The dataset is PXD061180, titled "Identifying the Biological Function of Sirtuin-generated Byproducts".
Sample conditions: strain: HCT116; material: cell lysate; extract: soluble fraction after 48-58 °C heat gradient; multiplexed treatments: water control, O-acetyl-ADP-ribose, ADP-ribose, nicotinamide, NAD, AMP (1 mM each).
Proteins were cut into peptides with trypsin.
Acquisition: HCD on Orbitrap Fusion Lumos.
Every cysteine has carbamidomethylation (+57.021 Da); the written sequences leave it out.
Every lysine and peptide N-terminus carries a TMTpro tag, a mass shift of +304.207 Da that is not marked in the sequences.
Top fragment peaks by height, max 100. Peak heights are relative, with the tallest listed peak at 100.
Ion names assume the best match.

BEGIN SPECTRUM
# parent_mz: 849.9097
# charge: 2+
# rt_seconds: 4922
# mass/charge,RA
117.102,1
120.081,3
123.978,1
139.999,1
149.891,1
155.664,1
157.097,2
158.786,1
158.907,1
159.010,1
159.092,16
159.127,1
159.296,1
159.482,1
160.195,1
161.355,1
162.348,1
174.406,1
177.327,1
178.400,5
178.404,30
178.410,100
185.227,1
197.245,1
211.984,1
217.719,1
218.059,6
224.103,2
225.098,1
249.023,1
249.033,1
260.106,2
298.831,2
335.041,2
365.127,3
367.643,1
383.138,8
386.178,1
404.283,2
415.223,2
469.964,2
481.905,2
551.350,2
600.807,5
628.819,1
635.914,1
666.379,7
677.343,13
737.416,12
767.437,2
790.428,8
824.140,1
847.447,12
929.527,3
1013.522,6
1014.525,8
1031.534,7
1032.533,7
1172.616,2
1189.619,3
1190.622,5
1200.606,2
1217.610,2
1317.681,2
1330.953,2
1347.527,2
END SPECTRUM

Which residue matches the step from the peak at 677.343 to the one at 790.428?
That is a gap of 113.085, so it matches leucine or isoleucine (L/I) (residue mass 113.084).

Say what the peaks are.
y3+ +CGF at 383.138 | b4+ at 677.343 | b5+ +L at 790.428 | b6+ +G at 847.447 | b8+ +PS at 1031.534 | b9+ +W at 1217.610 | y3-H2O+ at 365.127 | b8-H2O+ at 1013.522 | a9+ at 1189.619 | imm F at 120.081 | imm W at 159.092 | b8+ isotope at 1032.533

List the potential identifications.
AEGDLGPSWVCGF
Assignment confidence: 0.99

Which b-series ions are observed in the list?
b4, b5, b6, b8 and b9.

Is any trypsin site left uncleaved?
Missed sites: 0.

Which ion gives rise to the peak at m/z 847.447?
The signal at m/z 847.447 is annotated b6+: the first 6 residues (AEGDLG), charge 1+.

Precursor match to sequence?
Calculated m/z: 849.9095; error: +0.3 ppm.